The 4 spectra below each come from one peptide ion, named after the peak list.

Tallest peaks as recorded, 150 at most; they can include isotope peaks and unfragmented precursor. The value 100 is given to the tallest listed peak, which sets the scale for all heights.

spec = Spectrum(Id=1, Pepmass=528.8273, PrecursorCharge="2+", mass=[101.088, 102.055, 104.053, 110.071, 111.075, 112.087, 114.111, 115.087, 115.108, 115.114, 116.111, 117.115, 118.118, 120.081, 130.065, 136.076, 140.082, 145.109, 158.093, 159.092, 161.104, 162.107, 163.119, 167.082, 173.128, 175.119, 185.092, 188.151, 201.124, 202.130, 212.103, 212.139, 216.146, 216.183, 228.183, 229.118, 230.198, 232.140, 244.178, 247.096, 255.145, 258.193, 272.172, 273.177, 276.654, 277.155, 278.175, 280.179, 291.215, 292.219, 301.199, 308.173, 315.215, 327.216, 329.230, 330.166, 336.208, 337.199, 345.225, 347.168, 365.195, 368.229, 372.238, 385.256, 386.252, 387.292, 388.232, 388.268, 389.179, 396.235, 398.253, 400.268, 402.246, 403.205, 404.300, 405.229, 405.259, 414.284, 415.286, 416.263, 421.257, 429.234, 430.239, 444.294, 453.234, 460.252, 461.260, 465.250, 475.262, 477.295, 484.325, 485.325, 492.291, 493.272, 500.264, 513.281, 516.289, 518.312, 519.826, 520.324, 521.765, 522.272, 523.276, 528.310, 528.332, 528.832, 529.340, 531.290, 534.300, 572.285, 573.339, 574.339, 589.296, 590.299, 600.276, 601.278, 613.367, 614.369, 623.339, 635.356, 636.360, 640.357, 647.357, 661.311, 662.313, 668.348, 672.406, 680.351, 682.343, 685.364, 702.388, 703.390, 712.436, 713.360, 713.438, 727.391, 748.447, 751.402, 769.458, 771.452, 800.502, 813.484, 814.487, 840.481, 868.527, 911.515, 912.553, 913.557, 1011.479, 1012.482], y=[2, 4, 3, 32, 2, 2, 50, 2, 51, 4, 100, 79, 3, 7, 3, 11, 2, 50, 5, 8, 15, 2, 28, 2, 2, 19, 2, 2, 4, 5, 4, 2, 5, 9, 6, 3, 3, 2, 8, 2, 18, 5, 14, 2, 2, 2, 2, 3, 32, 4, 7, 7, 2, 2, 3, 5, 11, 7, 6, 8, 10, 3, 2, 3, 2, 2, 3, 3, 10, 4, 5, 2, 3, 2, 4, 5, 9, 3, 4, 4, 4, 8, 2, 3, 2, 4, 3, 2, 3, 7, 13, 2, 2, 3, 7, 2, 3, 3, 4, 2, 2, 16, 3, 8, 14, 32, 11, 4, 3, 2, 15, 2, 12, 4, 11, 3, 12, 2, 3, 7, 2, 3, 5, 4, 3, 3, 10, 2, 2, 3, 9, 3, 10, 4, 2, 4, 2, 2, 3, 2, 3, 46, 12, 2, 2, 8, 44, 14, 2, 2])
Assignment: (itraq4)-VTVEVIPR
Assignment confidence: confident
Peak annotations: 175.12 y1+, 272.17 y2+, 385.26 y3+, 484.33 y4+, 613.37 y5+, 712.44 y6+, 813.48 y7+, 244.18 b1+, 345.23 b2+, 444.29 b3+, 573.34 b4+, 672.41 b5+, 158.09 y1-NH3+, 255.15 y2-NH3+, 368.23 y3-NH3+, 327.22 b2-H2O+, 216.18 a1+, 519.83 parent-H2O++, 528.83 parent++, 330.17 int(TVE), 429.23 int(TVEV), 102.06 imm E, 112.09 imm R-NH3, 145.11 tag ion, 114.11 reporter, 115.11 reporter, 115.11 reporter, 116.11 reporter, 117.12 reporter, 118.12 reporter M+1, 273.18 y2+ M+1, 430.24 int(TVEV) M+1, 485.33 y4+ M+1, 520.32 parent-H2O++ M+1, 574.34 b4+ M+1, 614.37 y5+ M+1, 713.44 y6+ M+1, 814.49 y7+ M+1

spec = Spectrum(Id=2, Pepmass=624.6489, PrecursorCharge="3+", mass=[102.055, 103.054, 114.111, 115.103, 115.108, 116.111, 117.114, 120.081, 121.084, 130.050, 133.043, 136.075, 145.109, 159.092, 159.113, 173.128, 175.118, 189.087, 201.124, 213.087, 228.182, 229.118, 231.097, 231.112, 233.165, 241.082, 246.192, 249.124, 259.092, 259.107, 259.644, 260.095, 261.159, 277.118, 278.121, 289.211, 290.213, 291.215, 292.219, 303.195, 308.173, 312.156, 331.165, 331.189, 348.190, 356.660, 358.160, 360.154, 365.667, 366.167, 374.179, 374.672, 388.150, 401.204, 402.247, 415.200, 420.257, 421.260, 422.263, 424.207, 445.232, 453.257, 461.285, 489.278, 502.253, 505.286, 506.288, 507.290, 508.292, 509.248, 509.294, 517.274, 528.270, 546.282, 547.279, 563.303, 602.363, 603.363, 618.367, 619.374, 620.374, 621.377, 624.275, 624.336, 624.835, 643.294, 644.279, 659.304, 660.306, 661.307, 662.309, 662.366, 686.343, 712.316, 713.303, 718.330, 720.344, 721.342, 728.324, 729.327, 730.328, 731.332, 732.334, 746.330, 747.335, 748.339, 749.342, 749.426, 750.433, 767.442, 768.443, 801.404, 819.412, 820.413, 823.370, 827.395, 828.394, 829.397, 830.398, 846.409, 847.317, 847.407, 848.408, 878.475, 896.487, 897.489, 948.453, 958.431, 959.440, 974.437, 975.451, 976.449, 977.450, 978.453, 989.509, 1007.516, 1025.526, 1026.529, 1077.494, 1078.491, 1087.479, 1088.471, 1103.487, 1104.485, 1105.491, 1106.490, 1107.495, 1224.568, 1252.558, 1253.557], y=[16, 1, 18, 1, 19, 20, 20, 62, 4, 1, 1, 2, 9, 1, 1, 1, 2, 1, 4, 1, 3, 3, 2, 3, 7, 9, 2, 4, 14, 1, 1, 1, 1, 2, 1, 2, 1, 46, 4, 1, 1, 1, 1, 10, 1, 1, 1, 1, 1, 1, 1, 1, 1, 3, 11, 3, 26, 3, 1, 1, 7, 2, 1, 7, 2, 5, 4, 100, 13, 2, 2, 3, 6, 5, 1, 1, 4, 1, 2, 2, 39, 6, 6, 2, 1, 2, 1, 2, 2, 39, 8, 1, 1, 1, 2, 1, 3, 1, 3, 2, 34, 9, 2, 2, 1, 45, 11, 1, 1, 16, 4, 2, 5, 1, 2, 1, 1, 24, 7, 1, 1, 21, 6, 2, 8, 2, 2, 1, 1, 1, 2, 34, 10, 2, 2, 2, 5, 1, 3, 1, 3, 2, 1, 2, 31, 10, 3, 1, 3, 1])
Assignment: (itraq4)-WNTDSVEEFLSEK(itraq4)
Assignment confidence: confident
Peak annotations: 291.22 y1+, 420.26 y2+, 507.29 y3+, 620.37 y4+, 767.44 y5+, 896.49 y6+, 1025.53 y7+, 331.19 b1+, 445.23 b2+, 546.28 b3+, 661.31 b4+, 748.34 b5+, 847.41 b6+, 976.45 b7+, 1105.49 b8+, 1252.56 b9+, 402.25 y2-H2O+, 489.28 y3-H2O+, 602.36 y4-H2O+, 749.43 y5-H2O+, 878.48 y6-H2O+, 1007.52 y7-H2O+, 528.27 b3-H2O+, 643.29 b4-H2O+, 644.28 b4-NH3+, 730.33 b5-H2O+, 829.40 b6-H2O+, 958.43 b7-H2O+, 1087.48 b8-H2O+, 303.20 a1+, 720.34 a5+, 819.41 a6+, 948.45 a7+, 1077.49 a8+, 1224.57 a9+, 173.13 int(LS-CO), 201.12 int(LS), 229.12 int(VE), 231.10 int(EE-CO), 233.17 int(FL-CO), 241.08 int(EE-H2O), 249.12 int(EF-CO), 259.09 int(EE), 259.11 int(EF-H2O), 261.16 int(FL), 277.12 int(EF), 348.19 int(FLS), 358.16 int(VEE), 102.06 imm E, 120.08 imm F, 159.09 imm W, 145.11 tag ion, 114.11 reporter, 115.10 reporter, 115.11 reporter, 116.11 reporter, 117.11 reporter, 121.08 imm F M+1, 260.10 int(EE) M+1, 292.22 y1+ M+1, 421.26 y2+ M+1, 422.26 y2+ M+2, 508.29 y3+ M+1, 509.29 y3+ M+2, 603.36 y4-H2O+ M+1, 621.38 y4+ M+1, 662.31 b4+ M+1, 721.34 a5+ M+1, 731.33 b5-H2O+ M+1, 732.33 b5-H2O+ M+2, 749.34 b5+ M+1, 750.43 y5-H2O+ M+1, 768.44 y5+ M+1, 820.41 a6+ M+1, 830.40 b6-H2O+ M+1, 848.41 b6+ M+1, 897.49 y6+ M+1, 959.44 b7-H2O+ M+1, 977.45 b7+ M+1, 978.45 b7+ M+2, 1026.53 y7+ M+1, 1078.49 a8+ M+1, 1106.49 b8+ M+1, 1107.50 b8+ M+2, 1253.56 b9+ M+1

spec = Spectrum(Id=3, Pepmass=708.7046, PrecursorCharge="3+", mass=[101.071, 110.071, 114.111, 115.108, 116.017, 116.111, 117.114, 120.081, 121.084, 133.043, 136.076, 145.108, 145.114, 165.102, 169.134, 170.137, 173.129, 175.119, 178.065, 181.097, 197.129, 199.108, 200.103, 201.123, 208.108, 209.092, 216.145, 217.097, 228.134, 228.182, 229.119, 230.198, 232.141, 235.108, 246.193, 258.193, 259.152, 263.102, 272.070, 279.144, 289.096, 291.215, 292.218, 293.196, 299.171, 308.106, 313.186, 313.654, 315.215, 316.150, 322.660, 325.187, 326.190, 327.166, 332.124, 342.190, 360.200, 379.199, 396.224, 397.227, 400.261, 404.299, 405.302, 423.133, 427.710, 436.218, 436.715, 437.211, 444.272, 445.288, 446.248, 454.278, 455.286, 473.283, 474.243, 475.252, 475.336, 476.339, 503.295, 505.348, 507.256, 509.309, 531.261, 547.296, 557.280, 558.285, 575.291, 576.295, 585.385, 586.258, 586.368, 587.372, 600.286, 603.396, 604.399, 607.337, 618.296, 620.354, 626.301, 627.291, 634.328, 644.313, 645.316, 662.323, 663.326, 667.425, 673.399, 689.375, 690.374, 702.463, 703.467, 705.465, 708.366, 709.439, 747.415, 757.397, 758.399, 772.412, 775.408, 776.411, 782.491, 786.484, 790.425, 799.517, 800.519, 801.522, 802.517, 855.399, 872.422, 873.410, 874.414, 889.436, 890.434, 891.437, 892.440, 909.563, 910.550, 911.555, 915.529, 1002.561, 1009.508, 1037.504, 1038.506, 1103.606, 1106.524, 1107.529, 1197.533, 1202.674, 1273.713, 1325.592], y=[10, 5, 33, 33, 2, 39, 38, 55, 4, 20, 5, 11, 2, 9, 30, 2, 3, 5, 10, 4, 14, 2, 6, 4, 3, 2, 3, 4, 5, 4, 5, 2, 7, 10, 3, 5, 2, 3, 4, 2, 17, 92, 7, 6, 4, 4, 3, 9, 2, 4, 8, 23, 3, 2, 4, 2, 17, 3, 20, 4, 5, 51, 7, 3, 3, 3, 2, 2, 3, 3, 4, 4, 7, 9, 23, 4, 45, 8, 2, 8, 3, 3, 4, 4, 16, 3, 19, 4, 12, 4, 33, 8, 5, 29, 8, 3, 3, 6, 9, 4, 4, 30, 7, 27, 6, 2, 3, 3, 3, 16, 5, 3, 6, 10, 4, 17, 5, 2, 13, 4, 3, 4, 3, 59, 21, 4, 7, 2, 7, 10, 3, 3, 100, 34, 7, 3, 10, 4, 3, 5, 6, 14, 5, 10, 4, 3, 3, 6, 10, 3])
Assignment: (itraq4)-SQNTSLDFC(cam)QPVQAIK(itraq4)
Assignment confidence: confident
Peak annotations: 291.22 y1+, 404.30 y2+, 475.34 y3+, 603.40 y4+, 702.46 y5+, 799.52 y6+, 400.26 y6++, 232.14 b1+, 360.20 b2+, 474.24 b3+, 575.29 b4+, 662.32 b5+, 775.41 b6+, 890.43 b7+, 1037.50 b8+, 1197.53 b9+, 1325.59 b10+, 585.39 y4-H2O+, 586.37 y4-NH3+, 782.49 y6-NH3+, 910.55 y7-NH3+, 342.19 b2-H2O+, 557.28 b4-H2O+, 644.31 b5-H2O+, 757.40 b6-H2O+, 872.42 b7-H2O+, 873.41 b7-NH3+, 446.25 a3+, 547.30 a4+, 634.33 a5+, 747.42 a6+, 1009.51 a8+, 169.13 int(PV-CO), 173.13 int(SL-CO), 197.13 int(PV), 200.10 int(QA), 201.12 int(SL), 228.13 int(VQ), 229.12 int(LD), 235.11 int(DF-CO), 263.10 int(DF), 289.10 int(C(cam)Q), 299.17 int(VQA), 308.11 int(FC(cam)), 313.19 int(QAI), 316.15 int(SLD), 325.19 int(QPV), 396.22 int(PVQA), 423.13 int(DFC(cam)), 509.31 int(PVQAI), 101.07 imm Q, 120.08 imm F, 133.04 imm C(cam), 145.11 tag ion, 114.11 reporter, 115.11 reporter, 116.11 reporter, 117.11 reporter, 121.08 imm F M+1, 170.14 int(PV-CO) M+1, 292.22 y1+ M+1, 326.19 int(QPV) M+1, 397.23 int(PVQA) M+1, 405.30 y2+ M+1, 476.34 y3+ M+1, 558.29 b4-H2O+ M+1, 576.30 b4+ M+1, 587.37 y4-NH3+ M+1, 604.40 y4+ M+1, 645.32 b5-H2O+ M+1, 663.33 b5+ M+1, 703.47 y5+ M+1, 758.40 b6-H2O+ M+1, 776.41 b6+ M+1, 800.52 y6+ M+1, 801.52 y6+ M+2, 874.41 b7-NH3+ M+1, 891.44 b7+ M+1, 892.44 b7+ M+2, 911.56 y7-NH3+ M+1, 1038.51 b8+ M+1

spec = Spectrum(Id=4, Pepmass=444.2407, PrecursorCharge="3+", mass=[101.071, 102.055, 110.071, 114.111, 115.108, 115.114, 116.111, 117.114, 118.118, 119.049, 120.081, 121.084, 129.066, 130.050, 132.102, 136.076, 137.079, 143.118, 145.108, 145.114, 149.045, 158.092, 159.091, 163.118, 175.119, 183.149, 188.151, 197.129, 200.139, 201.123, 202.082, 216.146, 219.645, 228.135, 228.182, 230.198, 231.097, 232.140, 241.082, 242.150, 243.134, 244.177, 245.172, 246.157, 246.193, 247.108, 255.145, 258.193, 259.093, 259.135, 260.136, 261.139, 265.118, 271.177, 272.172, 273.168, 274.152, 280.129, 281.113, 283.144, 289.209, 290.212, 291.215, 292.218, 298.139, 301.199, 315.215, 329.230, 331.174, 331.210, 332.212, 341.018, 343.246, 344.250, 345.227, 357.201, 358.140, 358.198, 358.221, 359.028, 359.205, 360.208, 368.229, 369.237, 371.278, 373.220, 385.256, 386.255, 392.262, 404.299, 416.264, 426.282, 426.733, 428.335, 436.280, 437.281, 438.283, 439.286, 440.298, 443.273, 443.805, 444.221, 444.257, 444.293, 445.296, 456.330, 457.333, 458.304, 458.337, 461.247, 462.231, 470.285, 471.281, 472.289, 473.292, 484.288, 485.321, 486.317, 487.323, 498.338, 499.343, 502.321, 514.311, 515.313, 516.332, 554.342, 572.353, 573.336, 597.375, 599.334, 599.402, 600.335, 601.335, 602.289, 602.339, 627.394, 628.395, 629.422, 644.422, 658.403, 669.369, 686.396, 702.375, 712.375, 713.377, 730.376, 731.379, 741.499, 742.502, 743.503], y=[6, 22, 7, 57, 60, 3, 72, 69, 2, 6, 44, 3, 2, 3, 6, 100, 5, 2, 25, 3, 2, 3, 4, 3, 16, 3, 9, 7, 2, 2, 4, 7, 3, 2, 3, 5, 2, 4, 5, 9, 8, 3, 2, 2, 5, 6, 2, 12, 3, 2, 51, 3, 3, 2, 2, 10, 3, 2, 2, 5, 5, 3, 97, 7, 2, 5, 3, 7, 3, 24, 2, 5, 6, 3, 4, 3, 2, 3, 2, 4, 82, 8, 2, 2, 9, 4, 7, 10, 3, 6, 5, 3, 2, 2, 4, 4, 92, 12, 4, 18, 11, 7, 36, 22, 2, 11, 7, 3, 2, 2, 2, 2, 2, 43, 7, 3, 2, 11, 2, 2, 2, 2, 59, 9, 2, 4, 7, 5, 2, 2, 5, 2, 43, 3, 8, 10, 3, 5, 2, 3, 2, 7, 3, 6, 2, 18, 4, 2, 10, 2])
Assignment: (itraq4)-DVIEEYFK(itraq4)
Assignment confidence: confident
Peak annotations: 291.22 y1+, 438.28 y2+, 219.65 y2++, 260.14 b1+, 359.21 b2+, 472.29 b3+, 601.34 b4+, 730.38 b5+, 712.38 y4-H2O+, 232.14 a1+, 331.21 a2+, 573.34 a4+, 702.38 a5+, 231.10 int(EE-CO), 241.08 int(EE-H2O), 243.13 int(IE), 259.09 int(EE), 102.06 imm E, 120.08 imm F, 136.08 imm Y, 145.11 tag ion, 114.11 reporter, 115.11 reporter, 115.11 reporter, 116.11 reporter, 117.11 reporter, 118.12 reporter M+1, 121.08 imm F M+1, 137.08 imm Y M+1, 261.14 b1+ M+1, 292.22 y1+ M+1, 332.21 a2+ M+1, 360.21 b2+ M+1, 439.29 y2+ M+1, 473.29 b3+ M+1, 602.34 b4+ M+1, 713.38 y4-H2O+ M+1, 731.38 b5+ M+1

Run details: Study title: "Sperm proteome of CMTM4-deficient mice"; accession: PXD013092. Sample origin: Mus musculus. Sample details: material: sperm; itraq mix: Cmtm4 knockout and wild type. The proteins underwent trypsin digestion. Run on Q Exactive.